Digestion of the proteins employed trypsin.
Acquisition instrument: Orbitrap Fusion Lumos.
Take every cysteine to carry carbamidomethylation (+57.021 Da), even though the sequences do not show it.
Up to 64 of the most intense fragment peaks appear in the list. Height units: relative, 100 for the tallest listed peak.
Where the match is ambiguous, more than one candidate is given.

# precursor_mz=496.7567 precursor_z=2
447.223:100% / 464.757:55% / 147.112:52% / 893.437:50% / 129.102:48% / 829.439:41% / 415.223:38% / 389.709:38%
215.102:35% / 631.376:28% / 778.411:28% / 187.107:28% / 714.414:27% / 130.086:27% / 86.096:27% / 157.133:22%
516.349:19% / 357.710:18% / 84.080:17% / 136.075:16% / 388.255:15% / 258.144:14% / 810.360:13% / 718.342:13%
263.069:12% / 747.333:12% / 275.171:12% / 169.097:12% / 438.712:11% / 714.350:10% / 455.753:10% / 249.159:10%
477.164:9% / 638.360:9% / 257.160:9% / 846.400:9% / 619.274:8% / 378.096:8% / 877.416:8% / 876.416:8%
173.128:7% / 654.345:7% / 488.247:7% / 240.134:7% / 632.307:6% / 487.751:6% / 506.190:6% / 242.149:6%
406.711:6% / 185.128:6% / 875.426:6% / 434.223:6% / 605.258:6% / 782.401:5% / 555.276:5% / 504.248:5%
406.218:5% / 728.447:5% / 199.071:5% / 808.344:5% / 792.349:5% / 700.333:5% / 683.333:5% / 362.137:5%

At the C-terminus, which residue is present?
Lysine, K.

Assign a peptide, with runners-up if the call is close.
VDM[+15.9949]DKLQK, almost certain, 99%

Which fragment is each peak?
84.080 = imm(K-NH3), 86.096 = imm(L/I), 129.102 = y1-H2O, 130.086 = y1-NH3, 147.112 = y1, 187.107 = a2, 215.102 = b2, 242.149 = int LQ, 257.160 = y2-H2O, 258.144 = y2-NH3, 263.069 = int DM[+15.9949], 275.171 = y2, 357.710 = y6-CH4SO^2, 362.137 = b3, 378.096 = int DM[+15.9949]D, 388.255 = y3, 389.709 = y6^2, 415.223 = y7-CH4SO^2, 438.712 = y7-NH3^2, 447.223 = y7^2, 464.757 = p-CH4SO^2, 477.164 = b4, 487.751 = p-H2O^2, 488.247 = p-NH3^2, 504.248 = int M[+15.9949]DKL, 506.190 = int DM[+15.9949]DK, 516.349 = y4, 605.258 = b5, 631.376 = y5, 654.345 = b6-CH4SO, 700.333 = b6-H2O, 714.414 = y6-CH4SO, 718.342 = b6, 778.411 = y6, 782.401 = b7-CH4SO, 829.439 = y7-CH4SO, 846.400 = b7, 875.426 = y7-H2O, 876.416 = y7-NH3, 877.416 = y7-NH3 13C, 893.437 = y7

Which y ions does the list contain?
y1, y2, y3, y4, y5, y6 and y7.

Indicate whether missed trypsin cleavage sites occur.
After K5; 1 in total.